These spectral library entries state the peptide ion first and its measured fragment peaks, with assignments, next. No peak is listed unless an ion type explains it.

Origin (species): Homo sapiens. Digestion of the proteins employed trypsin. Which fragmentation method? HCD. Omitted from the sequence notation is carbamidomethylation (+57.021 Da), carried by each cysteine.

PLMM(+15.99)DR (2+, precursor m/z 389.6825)
x:112.088 | relInt:1 | annotation:Imm-R-17
x:158.093 | relInt:4 | annotation:y1-17
x:175.119 | relInt:35 | annotation:y1
x:183.149 | relInt:78 | annotation:a2
x:211.144 | relInt:21 | annotation:b2
x:273.119 | relInt:3 | annotation:y2-17
x:279.084 | relInt:1 | annotation:MM(+15.99) internal
x:290.146 | relInt:4 | annotation:y2
x:342.185 | relInt:1 | annotation:b3
x:357.683 | relInt:12 | annotation:parent-64^2+
x:373.183 | relInt:11 | annotation:y3-64
x:420.158 | relInt:1 | annotation:y3-17
x:437.180 | relInt:10 | annotation:y3
x:504.223 | relInt:100 | annotation:y4-64
x:551.197 | relInt:1 | annotation:y4-17
x:568.221 | relInt:59 | annotation:y4
x:617.307 | relInt:83 | annotation:y5-64
x:663.300 | relInt:3 | annotation:y5-18
x:681.305 | relInt:45 | annotation:y5
Probability correct: 0.99

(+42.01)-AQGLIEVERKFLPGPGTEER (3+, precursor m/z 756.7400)
x:114.055 | relInt:9 | annotation:b1
x:120.081 | relInt:4 | annotation:Imm-F
x:127.086 | relInt:4 | annotation:PG-28 internal
x:155.082 | relInt:9 | annotation:PG internal
x:175.119 | relInt:22 | annotation:y1
x:186.087 | relInt:8 | annotation:QG internal
x:242.113 | relInt:30 | annotation:b2
x:299.135 | relInt:100 | annotation:b3
x:304.162 | relInt:22 | annotation:y2
x:335.661 | relInt:7 | annotation:y6-18^2+
x:344.666 | relInt:42 | annotation:y6^2+
x:373.178 | relInt:4 | annotation:y7^2+
x:384.225 | relInt:4 | annotation:a4
x:412.217 | relInt:26 | annotation:b4
x:421.703 | relInt:49 | annotation:y8^2+
x:478.247 | relInt:9 | annotation:y9^2+
x:525.306 | relInt:8 | annotation:b5
x:534.251 | relInt:4 | annotation:y4
x:591.274 | relInt:10 | annotation:y5
x:671.299 | relInt:3 | annotation:y6-17
x:688.323 | relInt:30 | annotation:y6
x:713.900 | relInt:13 | annotation:b12^2+
x:745.346 | relInt:28 | annotation:y7
x:758.403 | relInt:8 | annotation:y13^2+
x:807.932 | relInt:11 | annotation:y14^2+
x:808.432 | relInt:12 | annotation:y14^2+ M+1
x:842.400 | relInt:93 | annotation:y8
x:863.951 | relInt:3 | annotation:y15-17^2+
x:872.451 | relInt:17 | annotation:y15^2+
x:928.997 | relInt:48 | annotation:y16^2+
x:955.474 | relInt:4 | annotation:y9
x:985.537 | relInt:3 | annotation:y17^2+
x:1014.049 | relInt:24 | annotation:y18^2+
x:1038.561 | relInt:4 | annotation:b9
x:1313.720 | relInt:9 | annotation:b11
x:1398.802 | relInt:3 | annotation:a12
x:1426.800 | relInt:17 | annotation:b12
Probability correct: 0.99